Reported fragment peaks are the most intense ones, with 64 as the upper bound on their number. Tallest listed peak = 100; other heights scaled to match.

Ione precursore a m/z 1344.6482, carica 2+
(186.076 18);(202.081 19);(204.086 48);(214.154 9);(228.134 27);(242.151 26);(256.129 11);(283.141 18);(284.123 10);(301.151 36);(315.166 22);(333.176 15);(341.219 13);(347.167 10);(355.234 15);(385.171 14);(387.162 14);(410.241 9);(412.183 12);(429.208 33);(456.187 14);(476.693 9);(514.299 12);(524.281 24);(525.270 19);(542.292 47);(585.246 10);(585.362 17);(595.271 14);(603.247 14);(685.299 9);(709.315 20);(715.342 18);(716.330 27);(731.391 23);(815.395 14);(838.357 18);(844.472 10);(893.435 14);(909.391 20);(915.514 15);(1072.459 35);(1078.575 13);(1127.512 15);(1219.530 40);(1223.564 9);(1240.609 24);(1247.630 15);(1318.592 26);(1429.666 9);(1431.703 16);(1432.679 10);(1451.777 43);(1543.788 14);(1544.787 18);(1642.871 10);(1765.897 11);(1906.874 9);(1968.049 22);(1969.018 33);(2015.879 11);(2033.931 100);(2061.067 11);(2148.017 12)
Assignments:
333.176 y3
595.271 y5
709.315 y6
838.357 y7
909.391 y8
1072.459 y9
1219.530 y10
1318.592 y11
2033.931 y18
202.081 b2
301.151 b3
429.208 b4
542.292 b5
315.166 y3-H2O
2015.879 y18-H2O
283.141 b3-H2O
284.123 b3-NH3
412.183 b4-NH3
524.281 b5-H2O
525.270 b5-NH3
514.299 a5
214.154 internal QL-CO
228.134 internal VQ
242.151 internal QL
256.129 internal PAS
341.219 internal VQL
355.234 internal QLI
385.171 internal PASE
603.247 internal PASESM
Call: NSVQLIPASESMLVFYAENFDGEK (99%)
Formula: C120H182N28O40S | Calculated mass: 2687.2789 Da | Precursor mass error: +1.1 ppm | Cleavages seen: 13 of 23 | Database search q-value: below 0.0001 | Residues whose order the peaks leave open: N1-S2, P7-L13, F20-D21, G22-K24

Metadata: Derived from Ovis aries. Sample details: strain: hair sheep. enzyme=trypsin. The mass spectrometer was Q Exactive Plus.